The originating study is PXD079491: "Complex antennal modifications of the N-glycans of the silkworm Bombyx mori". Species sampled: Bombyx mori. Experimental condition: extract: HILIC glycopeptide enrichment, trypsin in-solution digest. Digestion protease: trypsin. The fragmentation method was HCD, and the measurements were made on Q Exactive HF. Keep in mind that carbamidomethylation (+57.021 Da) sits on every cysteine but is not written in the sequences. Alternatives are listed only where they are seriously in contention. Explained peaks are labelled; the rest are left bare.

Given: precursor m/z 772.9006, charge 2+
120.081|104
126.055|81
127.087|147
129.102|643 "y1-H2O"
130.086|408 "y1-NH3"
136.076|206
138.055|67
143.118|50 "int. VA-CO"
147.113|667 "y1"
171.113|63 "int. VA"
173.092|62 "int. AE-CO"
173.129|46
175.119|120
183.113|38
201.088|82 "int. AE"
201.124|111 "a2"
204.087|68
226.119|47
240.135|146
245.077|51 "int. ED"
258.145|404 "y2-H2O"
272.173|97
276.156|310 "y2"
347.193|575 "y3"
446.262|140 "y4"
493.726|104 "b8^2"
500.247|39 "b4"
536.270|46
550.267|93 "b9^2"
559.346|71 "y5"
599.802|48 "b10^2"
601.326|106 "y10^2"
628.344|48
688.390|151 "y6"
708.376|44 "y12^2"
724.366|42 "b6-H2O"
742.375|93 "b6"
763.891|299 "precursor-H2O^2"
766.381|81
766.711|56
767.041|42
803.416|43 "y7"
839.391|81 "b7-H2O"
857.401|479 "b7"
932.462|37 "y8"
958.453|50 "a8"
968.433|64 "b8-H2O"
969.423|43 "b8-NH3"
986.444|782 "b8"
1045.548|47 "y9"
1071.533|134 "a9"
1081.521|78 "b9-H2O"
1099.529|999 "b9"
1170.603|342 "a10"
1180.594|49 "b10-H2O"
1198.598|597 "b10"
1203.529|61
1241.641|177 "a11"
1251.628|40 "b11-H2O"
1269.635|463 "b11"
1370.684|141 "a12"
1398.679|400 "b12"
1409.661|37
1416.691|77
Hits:
#1 EVDRLEDELVAEK 0.99
Mods: none
Calculated monoisotopic mass: 1543.7730 Da
Precursor error: +8.9 ppm
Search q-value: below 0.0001
Neutral mass: 1543.787 Da